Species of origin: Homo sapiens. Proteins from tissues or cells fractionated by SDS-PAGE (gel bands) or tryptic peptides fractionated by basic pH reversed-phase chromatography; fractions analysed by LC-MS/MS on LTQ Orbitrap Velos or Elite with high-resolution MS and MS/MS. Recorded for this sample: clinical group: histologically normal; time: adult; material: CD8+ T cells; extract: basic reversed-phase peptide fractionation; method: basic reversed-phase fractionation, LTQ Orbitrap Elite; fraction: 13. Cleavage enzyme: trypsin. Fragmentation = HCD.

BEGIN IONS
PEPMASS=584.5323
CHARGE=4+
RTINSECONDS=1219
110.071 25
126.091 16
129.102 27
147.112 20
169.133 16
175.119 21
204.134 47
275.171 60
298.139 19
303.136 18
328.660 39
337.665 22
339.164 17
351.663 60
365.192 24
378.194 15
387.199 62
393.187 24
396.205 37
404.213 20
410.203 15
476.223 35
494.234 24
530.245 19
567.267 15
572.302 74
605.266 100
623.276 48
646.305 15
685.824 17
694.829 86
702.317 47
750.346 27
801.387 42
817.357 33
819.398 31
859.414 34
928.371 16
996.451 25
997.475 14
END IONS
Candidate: (ac)-EGKHEPVQPSAHHSAEPAEAGK (99%)
Formula: C99H151N31O35; Calculated monoisotopic mass: 2334.0989 Da; Matched intensity: 74%; Organism: Homo sapiens
Peak annotations: 110.071 is H immonium | 129.102 is y1-H2O | 147.112 is y1 | 204.134 is y2 | 275.171 is y3 | 298.139 is internal-AEP | 303.136 is b5-H2O^2+ | 339.164 is b3-H2O | 351.663 is b6-H2O^2+ | 393.187 is internal-PSAH | 404.213 is y4 | 410.203 is b7^2+ | 476.223 is b4-H2O | 494.234 is b4 | 530.245 is internal-PSAHH | 567.267 is y11^2+ | 572.302 is y6 | 605.266 is b5-H2O | 623.276 is b5 | 646.305 is y13^2+ | 685.824 is y14-H2O^2+ | 694.829 is y14^2+ | 702.317 is b6-H2O | 750.346 is y15-NH3^2+ | 801.387 is b7-H2O | 819.398 is b7 | 859.414 is y9